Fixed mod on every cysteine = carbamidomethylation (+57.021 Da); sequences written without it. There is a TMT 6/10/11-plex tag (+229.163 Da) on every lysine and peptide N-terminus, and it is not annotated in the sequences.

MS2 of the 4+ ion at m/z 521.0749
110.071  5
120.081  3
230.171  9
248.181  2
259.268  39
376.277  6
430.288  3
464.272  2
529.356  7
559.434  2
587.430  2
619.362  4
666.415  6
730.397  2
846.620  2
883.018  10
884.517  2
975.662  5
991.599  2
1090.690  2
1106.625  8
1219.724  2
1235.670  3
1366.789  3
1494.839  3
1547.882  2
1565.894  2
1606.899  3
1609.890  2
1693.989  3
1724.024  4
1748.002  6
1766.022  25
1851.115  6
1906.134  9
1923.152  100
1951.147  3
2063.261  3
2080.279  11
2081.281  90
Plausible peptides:
  KQFEDELKK (highly likely, 90%)
Calculated monoisotopic mass: 2080.2704 Da; Backbone bonds with an ion: 7 of 8; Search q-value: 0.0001; Measured neutral mass: 2080.270 Da; Order taken from the database: L7-K8
Identified fragments: precursor+ at 2081.281 | cleaved tag at 230.171 | b5+ at 1106.625 | y1+ at 376.277 | y4+ at 975.662 | b6+ at 1235.670 | y7+ at 1366.789 | imm. F at 120.081 | b4+ at 991.599 | y5+ at 1090.690 | a1+ at 559.434 | b1+ at 587.430 | y6+ at 1219.724 | y3+ at 846.620

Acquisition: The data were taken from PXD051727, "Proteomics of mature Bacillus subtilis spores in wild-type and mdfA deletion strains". The sample was obtained from Bacillus subtilis PY79. Recorded for this sample: strain: PY79; material: mature spores; extract: high pH reversed-phase peptide fraction; fraction: 5. The protein sample was treated with trypsin for digestion. These spectra were measured on Orbitrap Fusion.